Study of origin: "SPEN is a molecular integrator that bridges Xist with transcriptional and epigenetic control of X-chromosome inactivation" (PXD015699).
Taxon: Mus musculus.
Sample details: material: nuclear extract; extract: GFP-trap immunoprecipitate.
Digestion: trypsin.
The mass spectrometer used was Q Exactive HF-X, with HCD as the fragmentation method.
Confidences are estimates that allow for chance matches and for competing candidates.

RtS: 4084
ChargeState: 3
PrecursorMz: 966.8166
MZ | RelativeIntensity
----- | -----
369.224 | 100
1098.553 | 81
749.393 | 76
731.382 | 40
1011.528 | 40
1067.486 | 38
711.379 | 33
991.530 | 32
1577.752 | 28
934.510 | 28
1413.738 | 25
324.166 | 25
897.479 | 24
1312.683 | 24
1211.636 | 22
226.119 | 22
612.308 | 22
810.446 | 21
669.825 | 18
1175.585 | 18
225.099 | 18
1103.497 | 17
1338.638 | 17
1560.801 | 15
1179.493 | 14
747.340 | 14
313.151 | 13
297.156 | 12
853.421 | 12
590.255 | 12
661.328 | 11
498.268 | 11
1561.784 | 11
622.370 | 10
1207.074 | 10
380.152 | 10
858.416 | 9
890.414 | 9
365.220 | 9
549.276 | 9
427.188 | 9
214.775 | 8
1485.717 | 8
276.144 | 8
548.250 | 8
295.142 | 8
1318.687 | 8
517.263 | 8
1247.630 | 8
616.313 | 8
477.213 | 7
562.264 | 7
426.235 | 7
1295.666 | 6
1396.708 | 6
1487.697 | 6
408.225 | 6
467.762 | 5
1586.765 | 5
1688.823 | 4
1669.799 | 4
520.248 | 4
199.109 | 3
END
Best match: HSVPQSLPQSNYFTTLSNSVVNEPPR (confidence 0.99)
Mods: none
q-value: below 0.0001
From protein: Probable JmjC domain-containing histone demethylation protein 2C (Jmjd1c, Q69ZK6)
Location: 895-920
Protein's organism: Mus musculus
Peaks accounted for:
* 225.099 = b2
* 226.119 = int(PQ)
* 295.142 = int(PQS-H2O)
* 313.151 = int(PQS)
* 324.166 = b3
* 369.224 = y3
* 426.235 = int(PQSL)
* 498.268 = y4
* 549.276 = b5
* 590.255 = int(PQSNY)
* 612.308 = y5
* 669.825 = b12++
* 711.379 = y6
* 731.382 = b7-H2O
* 749.393 = b7
* 810.446 = y7
* 853.421 = y15-H2O++
* 897.479 = y8
* 1011.528 = y9
* 1098.553 = y10
* 1175.585 = b11
* 1211.636 = y11
* 1295.666 = y12-NH3
* 1312.683 = y12
* 1338.638 = b12
* 1396.708 = y13-NH3
* 1413.738 = y13
* 1485.717 = b13
* 1560.801 = y14
* 1586.765 = b14
* 1669.799 = b15-H2O